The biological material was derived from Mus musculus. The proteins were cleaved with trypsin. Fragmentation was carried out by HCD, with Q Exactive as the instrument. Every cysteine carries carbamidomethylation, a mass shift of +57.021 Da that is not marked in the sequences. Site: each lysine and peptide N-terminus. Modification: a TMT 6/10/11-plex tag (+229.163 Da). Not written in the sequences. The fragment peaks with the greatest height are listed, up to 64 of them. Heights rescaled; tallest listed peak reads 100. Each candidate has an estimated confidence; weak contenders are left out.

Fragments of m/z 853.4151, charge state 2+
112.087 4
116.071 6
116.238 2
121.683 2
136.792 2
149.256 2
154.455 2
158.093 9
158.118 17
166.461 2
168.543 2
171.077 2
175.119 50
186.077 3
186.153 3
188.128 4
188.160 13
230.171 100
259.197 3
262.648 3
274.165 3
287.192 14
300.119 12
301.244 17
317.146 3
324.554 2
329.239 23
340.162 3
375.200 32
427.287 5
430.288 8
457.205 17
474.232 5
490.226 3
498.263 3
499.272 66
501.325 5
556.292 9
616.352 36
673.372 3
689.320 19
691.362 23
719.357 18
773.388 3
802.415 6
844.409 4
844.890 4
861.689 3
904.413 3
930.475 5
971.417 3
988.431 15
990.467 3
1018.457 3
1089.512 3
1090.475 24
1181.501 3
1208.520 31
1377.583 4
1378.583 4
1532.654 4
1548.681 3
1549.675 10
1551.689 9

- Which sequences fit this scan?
  VTADGEQTGQDAER
ID confidence: 99%

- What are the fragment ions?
    230.171 intact tag
  175.119 y1
  616.352 b4
  375.200 y3
  1090.475 y10
  329.239 b1
  301.244 a1
  158.093 y1-NH3
  430.288 b2
  802.415 b6
  930.475 b7
  501.325 b3
  112.087 immonium R-NH3
  844.409 parent-H2O(2+)
  1378.583 y13 iso1
  1377.583 y13
  904.413 y8
  673.372 b5
  490.226 y4

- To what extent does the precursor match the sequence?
  +2.3 ppm, based on a calculated m/z of 853.4132.